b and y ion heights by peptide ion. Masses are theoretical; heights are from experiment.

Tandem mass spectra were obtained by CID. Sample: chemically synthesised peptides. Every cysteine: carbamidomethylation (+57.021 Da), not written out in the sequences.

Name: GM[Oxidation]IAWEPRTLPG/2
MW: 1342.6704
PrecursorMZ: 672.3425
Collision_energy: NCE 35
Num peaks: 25
205.0641 3 b2
286.1761 1 y3
318.1482 6 b3
385.2138 1 y7++
387.2238 1 y4
389.1853 13 b4
478.2534 1 y8++
479.2342 1 b8++
529.7581 5 b9++
543.3250 2 y5
570.3140 5 y10++
575.2646 19 b5
586.3000 86 b10++
634.8264 7 b11++
640.3777 61 y6
643.8317 6 y11++
704.3073 24 b6
769.4203 35 y7
801.3600 2 b7
955.4996 42 y8
957.4611 3 b8
1026.5367 16 y9
1058.5088 3 b9
1139.6207 6 y10
1171.5929 100 b10

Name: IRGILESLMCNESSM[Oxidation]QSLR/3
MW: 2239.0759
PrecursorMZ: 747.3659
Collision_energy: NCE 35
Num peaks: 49
252.1505 1 y4++
270.1924 5 b2
277.1947 1 b5++
288.2030 23 y2
325.6682 4 y5++
327.2139 2 b3
369.1842 4 y6++
375.2350 31 y3
385.2320 10 b7++
412.7002 9 y7++
440.2980 9 b4
441.7740 10 b8++
477.2215 12 y8++
503.2936 38 y4
507.2943 21 b9++
534.2429 11 y9++
553.3820 12 b5
587.3096 24 b10++
614.2582 33 y10++
644.3311 23 b11++
650.3290 29 y5
679.7785 29 y11++
682.4246 34 b6
708.8524 61 b12++
736.3206 17 y12++
737.3610 73 y6
752.3683 5 b13++
769.4567 16 b7
779.8365 16 y13++
795.8843 9 b14++
824.3931 100 y7
869.4020 23 b15++
882.5407 47 b8
900.8999 6 y15++
933.4313 37 b16++
953.4357 26 y8
957.4419 2 y16++
976.9474 16 b17++
1013.5812 38 b9
1033.4894 43 b18++
1067.4786 29 y9
1173.6118 15 b10
1227.5093 19 y10
1287.6548 5 b11
1358.5497 5 y11
1416.6974 3 b12
1471.6338 1 y12
1503.7294 1 b13
1590.7615 1 b14

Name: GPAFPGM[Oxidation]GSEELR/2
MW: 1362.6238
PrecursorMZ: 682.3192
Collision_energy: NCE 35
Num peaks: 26
226.1186 4 b3
288.2030 3 y2
373.1870 16 b4
417.2456 1 y3
419.1922 1 y7++
447.7029 1 y8++
470.2398 2 b5
496.2293 18 y9++
527.2612 1 b6
546.2882 1 y4
569.7635 28 y10++
605.2820 1 y11++
633.3203 1 y5
653.8085 2 y12++
674.2966 1 b7
690.3417 4 y6
731.3181 1 b8
818.3502 1 b9
837.3771 1 y7
894.3986 5 y8
947.3928 1 b10
991.4513 100 y9
1076.4353 3 b11
1138.5198 5 y10
1189.5194 1 b12
1209.5569 2 y11

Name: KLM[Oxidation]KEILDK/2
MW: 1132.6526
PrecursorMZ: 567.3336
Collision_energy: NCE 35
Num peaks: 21
242.1863 5 b2
259.1620 1 b4++
262.1397 24 y2
373.2263 1 y6++
375.2238 16 y3
380.2253 2 b6++
389.2217 5 b3
436.7673 4 b7++
446.7440 7 y7++
488.3079 31 y4
494.2808 42 b8++
503.2861 100 y8++
517.3167 14 b4
617.3505 13 y5
646.3593 7 b5
745.4454 15 y6
759.4433 14 b6
872.5274 29 b7
892.4808 26 y7
987.5543 65 b8
1005.5649 41 y8

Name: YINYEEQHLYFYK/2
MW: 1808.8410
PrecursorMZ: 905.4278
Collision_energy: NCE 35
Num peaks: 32
277.1547 4 b2
310.1761 10 y2
391.1976 11 b3
435.7291 1 y6++
457.2445 28 y3
539.2354 1 b8++
554.2609 6 b4
564.2797 1 y8++
620.3079 45 y4
628.8010 2 y9++
677.3091 2 b10++
683.3035 4 b5
710.3326 9 y10++
733.3920 20 y5
750.8433 3 b11++
767.3541 100 y11++
812.3461 4 b6
823.8961 12 y12++
832.3750 2 b12++
870.4509 34 y6
940.4047 4 b7
998.5094 23 y7
1077.4636 23 b8
1127.5520 43 y8
1190.5476 46 b9
1256.5946 51 y9
1353.6110 43 b10
1419.6580 26 y10
1500.6794 30 b11
1533.7009 26 y11
1646.7849 2 y12
1663.7427 16 b12